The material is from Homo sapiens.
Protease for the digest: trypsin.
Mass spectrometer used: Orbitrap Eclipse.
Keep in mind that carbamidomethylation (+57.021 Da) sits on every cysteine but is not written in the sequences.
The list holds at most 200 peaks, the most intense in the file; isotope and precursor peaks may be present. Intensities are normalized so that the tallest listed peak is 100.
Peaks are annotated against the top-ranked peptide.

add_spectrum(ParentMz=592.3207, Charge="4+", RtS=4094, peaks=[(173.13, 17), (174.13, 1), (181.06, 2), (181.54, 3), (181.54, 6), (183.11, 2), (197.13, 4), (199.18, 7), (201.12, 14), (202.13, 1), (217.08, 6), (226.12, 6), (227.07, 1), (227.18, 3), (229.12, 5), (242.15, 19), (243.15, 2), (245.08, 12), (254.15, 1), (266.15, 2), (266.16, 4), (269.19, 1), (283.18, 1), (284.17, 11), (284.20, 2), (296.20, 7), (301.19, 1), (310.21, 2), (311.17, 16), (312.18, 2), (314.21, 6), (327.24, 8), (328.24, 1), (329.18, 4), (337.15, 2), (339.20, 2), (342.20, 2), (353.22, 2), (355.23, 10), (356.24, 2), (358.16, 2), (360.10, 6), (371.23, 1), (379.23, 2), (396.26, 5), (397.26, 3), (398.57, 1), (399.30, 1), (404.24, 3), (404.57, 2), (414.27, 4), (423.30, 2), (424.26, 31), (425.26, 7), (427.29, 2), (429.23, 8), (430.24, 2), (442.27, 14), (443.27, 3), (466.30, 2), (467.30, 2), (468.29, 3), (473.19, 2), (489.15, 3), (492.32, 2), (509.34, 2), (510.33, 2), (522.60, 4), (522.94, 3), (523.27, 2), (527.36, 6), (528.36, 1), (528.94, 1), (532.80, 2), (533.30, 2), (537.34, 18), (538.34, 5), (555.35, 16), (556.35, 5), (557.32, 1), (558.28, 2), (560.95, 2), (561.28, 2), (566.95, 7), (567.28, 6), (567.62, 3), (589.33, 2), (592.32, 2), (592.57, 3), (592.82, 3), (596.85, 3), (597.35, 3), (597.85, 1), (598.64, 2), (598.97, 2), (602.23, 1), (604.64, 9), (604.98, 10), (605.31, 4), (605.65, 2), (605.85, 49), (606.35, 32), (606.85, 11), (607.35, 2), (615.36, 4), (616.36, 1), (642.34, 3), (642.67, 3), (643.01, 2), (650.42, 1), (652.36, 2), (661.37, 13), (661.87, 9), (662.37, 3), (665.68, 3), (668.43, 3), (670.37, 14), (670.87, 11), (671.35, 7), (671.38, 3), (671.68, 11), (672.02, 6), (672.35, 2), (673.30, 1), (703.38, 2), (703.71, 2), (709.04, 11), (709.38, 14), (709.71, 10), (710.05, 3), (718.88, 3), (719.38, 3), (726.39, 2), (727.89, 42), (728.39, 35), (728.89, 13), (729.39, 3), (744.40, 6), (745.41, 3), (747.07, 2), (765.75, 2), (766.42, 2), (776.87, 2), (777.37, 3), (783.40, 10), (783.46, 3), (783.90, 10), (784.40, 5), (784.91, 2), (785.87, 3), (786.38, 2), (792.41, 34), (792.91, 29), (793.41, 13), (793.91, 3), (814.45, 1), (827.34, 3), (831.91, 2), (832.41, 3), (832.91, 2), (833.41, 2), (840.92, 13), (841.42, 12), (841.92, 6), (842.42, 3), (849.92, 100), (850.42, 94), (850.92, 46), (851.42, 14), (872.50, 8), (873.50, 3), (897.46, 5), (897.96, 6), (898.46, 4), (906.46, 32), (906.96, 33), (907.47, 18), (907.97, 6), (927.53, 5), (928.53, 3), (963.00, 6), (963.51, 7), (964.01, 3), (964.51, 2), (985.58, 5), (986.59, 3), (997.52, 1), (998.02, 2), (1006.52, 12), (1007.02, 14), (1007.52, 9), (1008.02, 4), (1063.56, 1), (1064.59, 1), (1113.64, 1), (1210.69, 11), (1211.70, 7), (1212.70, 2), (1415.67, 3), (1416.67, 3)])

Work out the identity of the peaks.
284.17 -> y2 +HK, 397.26 -> y3 +L, 468.29 -> y4 +A, 615.36 -> y5 +F, 744.40 -> y6 +E, 872.50 -> y7 +K, 985.58 -> y8 +L, 1113.64 -> y9 +Q, 557.32 -> y9++, 1210.69 -> y10 +P, 605.85 -> y10++, 404.24 -> y10+++, 670.37 -> y11++ +E, 727.89 -> y12++ +D, 792.41 -> y13++ +E, 849.92 -> y14++ +D, 566.95 -> y14+++, 906.46 -> y15++ +L, 604.64 -> y15+++, 963.00 -> y16++ +L, 642.34 -> y16+++, 1006.52 -> y17++ +S, 671.35 -> y17+++, 709.04 -> y18+++ +I, 765.75 -> y20+++ +GI, 242.15 -> b3 +AGI, 355.23 -> b4 +I, 442.27 -> b5 +S, 555.35 -> b6 +L, 668.43 -> b7 +L, 783.46 -> b8 +D, 266.16 -> y2-H2O, 726.39 -> y6-H2O, 596.85 -> y10-H2O++, 661.37 -> y11-H2O++, 718.88 -> y12-H2O++, 783.40 -> y13-H2O++, 840.92 -> y14-H2O++, 897.46 -> y15-H2O++, 997.52 -> y17-H2O++, 998.02 -> y17-NH3++, 424.26 -> b5-H2O, 537.34 -> b6-H2O, 650.42 -> b7-H2O, 327.24 -> a4, 414.27 -> a5, 527.36 -> a6, 592.32 -> parent++++, 173.13 -> internal IS-CO, 183.11 -> internal IS-H2O, 199.18 -> internal II-CO, 201.12 -> internal IS, 217.08 -> internal DE-CO, 226.12 -> internal PQ, 227.07 -> internal DE-H2O, 227.18 -> internal II, 229.12 -> internal LD, 245.08 -> internal DE, 284.20 -> internal GII, 296.20 -> internal IIS-H2O, 314.21 -> internal IIS, 339.20 -> internal PQL, 342.20 -> internal LLD, 353.22 -> internal LKE-H2O, 358.16 -> internal LDE, 360.10 -> internal DED, 371.23 -> internal LKE, 427.29 -> internal IISL, 429.23 -> internal SLLD, 467.30 -> internal PQLK, 473.19 -> internal LDED, 489.15 -> internal DEDE, 174.13 -> internal IS-CO 13C, 202.13 -> internal IS 13C, 243.15 -> b3 13C, 328.24 -> a4 13C, 356.24 -> b4 13C, 404.57 -> y10+++ 13C, 425.26 -> b5-H2O 13C, 430.24 -> internal SLLD 13C, 443.27 -> b5 13C, 528.36 -> a6 13C, 538.34 -> b6-H2O 13C, 556.35 -> b6 13C, 567.28 -> y14+++ 13C, 567.62 -> y14+++ 13C2, 592.57 -> parent++++ 13C, 592.82 -> parent++++ 13C2, 597.35 -> y10-H2O++ 13C, 597.85 -> y10-H2O++ 13C2, 604.98 -> y15+++ 13C, 605.31 -> y15+++ 13C2, 605.65 -> y15+++ 13C3, 606.35 -> y10++ 13C, 606.85 -> y10++ 13C2, 607.35 -> y10++ 13C3, 616.36 -> y5 13C, 642.67 -> y16+++ 13C, 643.01 -> y16+++ 13C2, 661.87 -> y11-H2O++ 13C, 662.37 -> y11-H2O++ 13C2, 670.87 -> y11++ 13C, 671.38 -> y11++ 13C2, 671.68 -> y17+++ 13C, 672.02 -> y17+++ 13C2, 672.35 -> y17+++ 13C3, 709.38 -> y18+++ 13C, 709.71 -> y18+++ 13C2, 710.05 -> y18+++ 13C3, 719.38 -> y12-H2O++ 13C, 728.39 -> y12++ 13C, 728.89 -> y12++ 13C2, 729.39 -> y12++ 13C3, 745.41 -> y6 13C, 783.90 -> y13-H2O++ 13C, 784.40 -> y13-H2O++ 13C2, 784.91 -> y13-H2O++ 13C3, 792.91 -> y13++ 13C, 793.41 -> y13++ 13C2, 793.91 -> y13++ 13C3, 841.42 -> y14-H2O++ 13C, 841.92 -> y14-H2O++ 13C2, 842.42 -> y14-H2O++ 13C3, 850.42 -> y14++ 13C, 850.92 -> y14++ 13C2, 851.42 -> y14++ 13C3, 873.50 -> y7 13C, 897.96 -> y15-H2O++ 13C, 898.46 -> y15-H2O++ 13C2, 906.96 -> y15++ 13C, 907.47 -> y15++ 13C2, 907.97 -> y15++ 13C3, 963.51 -> y16++ 13C, 964.01 -> y16++ 13C2, 964.51 -> y16++ 13C3, 986.59 -> y8 13C, 1007.02 -> y17++ 13C, 1007.52 -> y17++ 13C2, 1008.02 -> y17++ 13C3, 1211.70 -> y10 13C, 1212.70 -> y10 13C2

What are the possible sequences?
  AGIISLLDEDEPQLKEFALHK: 99%

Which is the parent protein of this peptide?
26S proteasome non-ATPase regulatory subunit 1 (PSMD1, Q99460), residues 6 to 26.

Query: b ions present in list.
b3, b4, b5, b6, b7 and b8.

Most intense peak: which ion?
At m/z 849.92: y14++, corresponding to the last 14 residues (DEDEPQLKEFALHK), charge 2+.

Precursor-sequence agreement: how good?
The m/z should be 592.3205 in theory, so the error is +0.3 ppm.